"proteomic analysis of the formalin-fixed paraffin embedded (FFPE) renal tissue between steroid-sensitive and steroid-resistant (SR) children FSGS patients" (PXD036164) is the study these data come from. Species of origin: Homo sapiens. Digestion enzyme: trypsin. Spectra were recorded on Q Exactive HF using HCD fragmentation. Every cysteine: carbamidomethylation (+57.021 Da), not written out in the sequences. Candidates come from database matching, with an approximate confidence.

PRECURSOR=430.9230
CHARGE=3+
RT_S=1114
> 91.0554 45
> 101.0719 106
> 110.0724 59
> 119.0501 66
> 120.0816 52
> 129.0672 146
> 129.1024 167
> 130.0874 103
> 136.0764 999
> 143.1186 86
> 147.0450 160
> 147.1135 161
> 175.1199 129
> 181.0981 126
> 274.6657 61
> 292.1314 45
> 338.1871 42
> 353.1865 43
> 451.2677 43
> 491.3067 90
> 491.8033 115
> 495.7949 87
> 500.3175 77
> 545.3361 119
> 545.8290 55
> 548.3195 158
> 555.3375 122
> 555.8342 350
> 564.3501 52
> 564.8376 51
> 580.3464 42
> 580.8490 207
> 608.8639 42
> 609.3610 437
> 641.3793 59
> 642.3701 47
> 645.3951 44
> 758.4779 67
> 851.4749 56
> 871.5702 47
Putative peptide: YQQLIK(+14.02)ENLK, probability 65%; else YQQLIKE(+14.02)NLK, probability 25%; else none of these, probability 10%
Protein: Methylmalonate-semialdehyde/malonate-semialdehyde dehydrogenase [acylating], mitochondrial (ALDH6A1, Q02252)
Measured neutral mass: 1289.747 Da
Explained peaks (best match): 136.0764 Y immonium | 555.8342 y9-NH3 2+ | 129.1024 y1-H2O | 147.1135 y1 | 555.3375 y9-H2O 2+ | 491.8033 y8-NH3 2+ | 101.0719 Q immonium | 130.0874 y1-NH3 | 491.3067 y8-H2O 2+ | 500.3175 y8 2+ | 758.4779 y6 | 564.3501 y9 2+ | 871.5702 y7 | 292.1314 b2 | 645.3951 y5